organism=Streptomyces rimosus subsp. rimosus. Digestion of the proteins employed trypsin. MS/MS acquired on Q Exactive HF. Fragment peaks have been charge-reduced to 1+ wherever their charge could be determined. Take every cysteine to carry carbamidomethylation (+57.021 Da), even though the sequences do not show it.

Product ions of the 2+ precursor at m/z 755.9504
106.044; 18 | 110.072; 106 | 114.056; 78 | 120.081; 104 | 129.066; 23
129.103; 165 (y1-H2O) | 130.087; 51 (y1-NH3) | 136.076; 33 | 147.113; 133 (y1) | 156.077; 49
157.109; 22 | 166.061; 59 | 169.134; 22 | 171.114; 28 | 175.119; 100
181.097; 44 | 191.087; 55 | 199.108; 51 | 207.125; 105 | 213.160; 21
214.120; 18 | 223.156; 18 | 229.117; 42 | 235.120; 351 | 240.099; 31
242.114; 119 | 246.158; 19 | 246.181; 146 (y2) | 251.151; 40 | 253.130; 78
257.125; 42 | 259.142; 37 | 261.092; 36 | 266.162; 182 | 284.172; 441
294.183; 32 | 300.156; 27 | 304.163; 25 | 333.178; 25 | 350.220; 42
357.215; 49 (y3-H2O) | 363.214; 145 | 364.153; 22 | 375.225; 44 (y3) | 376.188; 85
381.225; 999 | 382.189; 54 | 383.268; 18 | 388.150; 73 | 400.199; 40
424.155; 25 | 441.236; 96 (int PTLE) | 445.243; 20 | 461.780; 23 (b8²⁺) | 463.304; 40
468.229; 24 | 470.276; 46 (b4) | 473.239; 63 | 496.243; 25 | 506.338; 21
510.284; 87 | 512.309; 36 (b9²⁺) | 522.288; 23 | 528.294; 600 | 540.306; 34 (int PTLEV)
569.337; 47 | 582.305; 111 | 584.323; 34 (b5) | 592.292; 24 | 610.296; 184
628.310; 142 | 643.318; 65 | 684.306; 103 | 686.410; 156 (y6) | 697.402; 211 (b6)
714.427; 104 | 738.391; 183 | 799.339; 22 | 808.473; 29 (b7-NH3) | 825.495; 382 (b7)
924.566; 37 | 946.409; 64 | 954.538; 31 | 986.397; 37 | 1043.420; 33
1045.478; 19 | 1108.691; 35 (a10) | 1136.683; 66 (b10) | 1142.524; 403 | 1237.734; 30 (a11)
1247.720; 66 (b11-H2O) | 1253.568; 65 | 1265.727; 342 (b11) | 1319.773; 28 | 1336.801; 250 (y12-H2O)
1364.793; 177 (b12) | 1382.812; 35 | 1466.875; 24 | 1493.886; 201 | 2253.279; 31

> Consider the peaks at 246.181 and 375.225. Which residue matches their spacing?
Peak-to-peak difference 129.044; matches glutamate (E), residue mass 129.043.

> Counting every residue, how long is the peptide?
Peptide length = 13 residues.

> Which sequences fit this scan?
1. RALENIKPTLEVK: 0.99

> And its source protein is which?
Small ribosomal subunit protein uS7 (rpsG, A0ABY3Z3I8), residues 64 to 76.